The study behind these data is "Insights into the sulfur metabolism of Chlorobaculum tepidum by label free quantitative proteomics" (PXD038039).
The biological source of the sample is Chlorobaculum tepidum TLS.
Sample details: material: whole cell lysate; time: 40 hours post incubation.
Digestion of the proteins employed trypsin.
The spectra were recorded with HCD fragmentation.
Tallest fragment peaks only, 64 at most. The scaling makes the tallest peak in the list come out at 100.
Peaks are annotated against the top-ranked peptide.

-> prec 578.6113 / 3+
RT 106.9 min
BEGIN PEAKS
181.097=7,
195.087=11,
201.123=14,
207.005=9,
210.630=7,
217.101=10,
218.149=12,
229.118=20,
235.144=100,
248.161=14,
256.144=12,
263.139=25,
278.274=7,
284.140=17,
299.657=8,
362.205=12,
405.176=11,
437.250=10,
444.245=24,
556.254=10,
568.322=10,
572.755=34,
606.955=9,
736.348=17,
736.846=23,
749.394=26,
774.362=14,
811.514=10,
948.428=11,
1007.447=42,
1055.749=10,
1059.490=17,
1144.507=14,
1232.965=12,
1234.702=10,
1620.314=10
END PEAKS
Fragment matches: 248.161: y2; 1007.447: y8; 1144.507: y9; 572.755: y9++; 736.348: y12++; 263.139: b2; 362.205: b3; 235.144: a2; 195.087: internal-HG; 201.123: internal-VE-CO; 229.118: internal-VE; 736.846: y12++ M+1
Rank 1: YVVEVHGFDYYNTK
Match confidence: probable
Formula: C82H112N18O24
Calculated monoisotopic mass: 1732.8097 Da
Precursor mass error: +1.4 ppm
Share of listed intensity explained: 53%
Cleavages seen: 5 of 13
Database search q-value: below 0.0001
Protein match: site-specific DNA-methyltransferase (adenine-specific) (CT1729, Q8KBQ5)
Taxon: Chlorobaculum tepidum
Precursor neutral mass: 1732.812 Da